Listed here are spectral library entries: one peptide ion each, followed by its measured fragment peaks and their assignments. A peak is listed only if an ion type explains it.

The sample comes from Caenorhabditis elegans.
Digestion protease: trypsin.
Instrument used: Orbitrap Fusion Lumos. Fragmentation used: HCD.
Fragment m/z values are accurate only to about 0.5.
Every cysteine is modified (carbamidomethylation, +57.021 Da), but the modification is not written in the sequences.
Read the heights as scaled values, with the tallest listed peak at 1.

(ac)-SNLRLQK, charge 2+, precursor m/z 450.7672
772.5,"0.30" [y6 isotope]
771.5,"0.58" [y6]
755.4,"0.32" [b6 isotope]
754.5,"1.00" [b6]
738.4,"0.11" [b6-NH3 isotope]
737.4,"0.23" [b6-NH3]
736.5,"0.08" [b6-H2O]
657.6,"0.48" [y5]
640.5,"0.18" [y5-NH3]
626.4,"0.53" [b5]
608.4,"0.15" [b5-H2O]
544.4,"0.52" [y4]
514.3,"0.08" [b4 isotope]
513.4,"0.63" [b4]
442.2,"0.76" [prec-H2O++]
388.3,"0.21" [y3]
386.3,"0.41" [y6++]
357.1,"0.09" [b3]
275.2,"0.08" [y2]
258.2,"0.23" [y2-NH3]
257.3,"0.20" [y2-H2O or b4++]
244.2,"0.13" [b2]
226.1,"0.43" [b2-H2O]
Confidence in the match: confident